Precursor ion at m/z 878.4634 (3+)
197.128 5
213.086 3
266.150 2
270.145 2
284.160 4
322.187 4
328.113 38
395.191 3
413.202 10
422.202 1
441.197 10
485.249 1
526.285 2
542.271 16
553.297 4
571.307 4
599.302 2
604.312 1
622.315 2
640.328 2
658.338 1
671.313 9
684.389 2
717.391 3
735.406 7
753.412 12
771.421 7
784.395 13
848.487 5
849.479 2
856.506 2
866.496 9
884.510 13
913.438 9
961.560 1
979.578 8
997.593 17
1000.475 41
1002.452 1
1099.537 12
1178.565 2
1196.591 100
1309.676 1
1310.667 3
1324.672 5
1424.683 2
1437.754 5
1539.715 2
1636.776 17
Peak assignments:
197.13	int PV
213.09	int PD
266.15	int PVS-H2O
270.15	int PAT
284.16	int PVS
322.19	y2+
328.11	int PDD
413.20	int PVSE
441.20	int IPDD
485.25	y3+
526.29	int PVSEL
542.27	y4+
553.30	b6-H2O+
571.31	b6+
671.31	y5+
684.39	b7+
753.41	b8-H2O+
771.42	b8+
784.40	y6+
856.51	a9+
866.50	b9-H2O+
884.51	b9+
913.44	y7+
979.58	b10-H2O+
997.59	b10+
1000.48	y8+
1099.54	y9+
1196.59	y10+
1309.68	y11+
1539.72	y13+
1636.78	y14+
Matches:
1) LPATSTLSLIPDDLPVSELEGYFR: 0.99
Chemical formula: C120H189N27O39
Precursor mass error: +1.8 ppm
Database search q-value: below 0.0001
Neutral mass: 2632.368 Da

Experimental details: The specimen is from Sordaria macrospora. Sample details: strain: R19027 (wild type); genotype: wild type; genome: PRJNA391581; material: mycelium; time: 7 days; medium: BMM liquid medium; method: trypsin digestion, pH 8. enzyme=trypsin.